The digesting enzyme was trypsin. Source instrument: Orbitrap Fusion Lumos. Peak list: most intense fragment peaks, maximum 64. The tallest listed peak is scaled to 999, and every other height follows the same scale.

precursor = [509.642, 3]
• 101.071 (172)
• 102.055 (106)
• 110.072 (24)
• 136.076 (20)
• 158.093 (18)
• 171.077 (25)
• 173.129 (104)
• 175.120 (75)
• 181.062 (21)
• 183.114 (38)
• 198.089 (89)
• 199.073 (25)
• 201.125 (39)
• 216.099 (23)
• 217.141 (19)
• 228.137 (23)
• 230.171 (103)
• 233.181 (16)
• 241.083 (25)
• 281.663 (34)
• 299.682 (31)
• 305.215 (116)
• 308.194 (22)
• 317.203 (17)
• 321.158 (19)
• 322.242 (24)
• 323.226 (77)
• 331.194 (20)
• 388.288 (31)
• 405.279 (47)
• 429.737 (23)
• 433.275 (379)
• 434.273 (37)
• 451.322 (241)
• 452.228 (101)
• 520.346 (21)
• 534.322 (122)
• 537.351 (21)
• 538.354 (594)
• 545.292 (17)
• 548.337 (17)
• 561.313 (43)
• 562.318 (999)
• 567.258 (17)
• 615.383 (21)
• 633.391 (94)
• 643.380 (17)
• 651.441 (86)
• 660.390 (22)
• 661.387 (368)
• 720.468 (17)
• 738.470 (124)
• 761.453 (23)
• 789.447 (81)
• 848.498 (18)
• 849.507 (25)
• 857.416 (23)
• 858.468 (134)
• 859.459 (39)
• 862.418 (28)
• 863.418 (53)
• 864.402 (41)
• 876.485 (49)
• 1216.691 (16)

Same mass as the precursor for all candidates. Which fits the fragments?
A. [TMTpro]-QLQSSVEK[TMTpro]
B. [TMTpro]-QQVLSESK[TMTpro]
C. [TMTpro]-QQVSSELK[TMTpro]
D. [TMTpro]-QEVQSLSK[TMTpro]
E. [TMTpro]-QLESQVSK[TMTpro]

Choice D ([TMTpro]-QEVQSLSK[TMTpro]). Looking at matched b and y ions, we get 3 for A, 4 for B, 3 for C, 9 for D and 3 for E.

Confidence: firm
Peak identities: y1 +K[TMTpro] (451.32) | y2 +S (538.35) | y3 +L (651.44) | y4 +S (738.47) | b1 +[TMTpro]-Q (433.28) | b2 +E (562.32) | b3 +V (661.39) | b4 +Q (789.45) | b5 +S (876.49) | y2-H2O (520.35) | y4-H2O (720.47) | y5-NH3 (849.51) | b2-NH3 (545.29) | b3-H2O (643.38) | b5-H2O (858.47) | b5-NH3 (859.46) | a1 (405.28) | a2 (534.32) | a3 (633.39) | a4 (761.45) | SL-CO internal (173.13) | SL-H2O internal (183.11) | QS-H2O internal (198.09) | SL internal (201.13) | QS internal (216.10) | VQ internal (228.14) | Imm-Q (101.07) | Imm-E (102.06) | whole tag (305.22)